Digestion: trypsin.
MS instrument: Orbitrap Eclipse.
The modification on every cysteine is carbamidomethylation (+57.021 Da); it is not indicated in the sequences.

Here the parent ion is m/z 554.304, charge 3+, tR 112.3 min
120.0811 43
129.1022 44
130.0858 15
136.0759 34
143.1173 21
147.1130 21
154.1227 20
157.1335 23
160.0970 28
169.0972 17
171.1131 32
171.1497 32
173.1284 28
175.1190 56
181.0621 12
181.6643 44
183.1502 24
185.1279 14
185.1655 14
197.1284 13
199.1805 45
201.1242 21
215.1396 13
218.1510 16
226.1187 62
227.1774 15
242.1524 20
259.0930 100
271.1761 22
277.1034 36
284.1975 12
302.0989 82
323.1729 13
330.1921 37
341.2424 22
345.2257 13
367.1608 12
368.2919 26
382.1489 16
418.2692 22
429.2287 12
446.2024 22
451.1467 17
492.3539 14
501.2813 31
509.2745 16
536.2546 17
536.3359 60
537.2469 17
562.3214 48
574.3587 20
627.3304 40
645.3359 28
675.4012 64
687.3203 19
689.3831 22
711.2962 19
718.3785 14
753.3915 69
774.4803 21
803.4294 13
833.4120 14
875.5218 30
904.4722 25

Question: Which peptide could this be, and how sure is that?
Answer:
* LGAAMGADVTVLSQSLK, probability 0.99

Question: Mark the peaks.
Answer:
  129.1022 y1-H2O+
  130.0858 y1-NH3+
  143.1173 a2+
  147.1130 y1+
  171.1131 b2+
  242.1524 b3+
  562.3214 y5+
  675.4012 y6+
  687.3203 b8+
  774.4803 y7+
  875.5218 y8+

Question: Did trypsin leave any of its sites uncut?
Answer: It has none.

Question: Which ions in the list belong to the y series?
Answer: y1, y5, y6, y7 and y8.

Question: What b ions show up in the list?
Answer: b2, b3 and b8.